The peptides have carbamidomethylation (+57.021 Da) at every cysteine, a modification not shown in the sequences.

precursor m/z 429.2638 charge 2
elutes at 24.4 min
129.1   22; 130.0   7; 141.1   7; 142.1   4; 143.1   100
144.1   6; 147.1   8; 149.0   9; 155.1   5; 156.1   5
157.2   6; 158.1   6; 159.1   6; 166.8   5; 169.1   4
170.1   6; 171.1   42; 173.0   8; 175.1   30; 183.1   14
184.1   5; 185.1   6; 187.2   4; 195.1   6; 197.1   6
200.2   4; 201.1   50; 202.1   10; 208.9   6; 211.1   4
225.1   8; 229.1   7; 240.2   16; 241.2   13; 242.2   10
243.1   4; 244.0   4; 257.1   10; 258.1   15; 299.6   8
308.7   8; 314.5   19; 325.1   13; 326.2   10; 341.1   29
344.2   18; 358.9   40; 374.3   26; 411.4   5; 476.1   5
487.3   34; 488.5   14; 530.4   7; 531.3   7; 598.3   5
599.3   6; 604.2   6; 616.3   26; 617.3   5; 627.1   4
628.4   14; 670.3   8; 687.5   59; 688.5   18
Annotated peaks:
y1+ 175.1
y3+ 374.3
y4+ 487.3
y5+ 616.3
y5++ 308.7
y6+ 687.5
y6++ 344.2
b2+ 171.1
b3+ 242.2
y1-H2O+ 157.2
y1-NH3+ 158.1
a2+ 143.1
y4+ iso1 488.5
y5+ iso1 617.3
y6+ iso1 688.5
Assignment: GLAEIAKR (confident, 99%)
PTMs: none
Calculated mass: 856.5131 Da
Mass error: -0.0 ppm
Explained intensity: 45%
Bonds covered: 5 of 7
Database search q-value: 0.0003
Protein match: Oxidoreductase, aldo/keto reductase family (MSMEI_6564, I7FNY1)
Position in protein: 279-286
Species: Mycolicibacterium smegmatis
Neutral mass: 856.513 Da
Residues the ladder does not order: G1-L2, A6-K7

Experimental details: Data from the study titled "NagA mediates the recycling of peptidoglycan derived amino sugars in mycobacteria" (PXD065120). Sample species: Mycolicibacterium smegmatis. Sample conditions: material: whole cells; medium: Middlebrook 7H9; time: mid-exponential phase (OD600 0.8); genotype: nagA deletion mutant. Protein cleavage by trypsin. For these measurements the instrument was Orbitrap Fusion. Fragment m/z values are accurate only to about 0.5.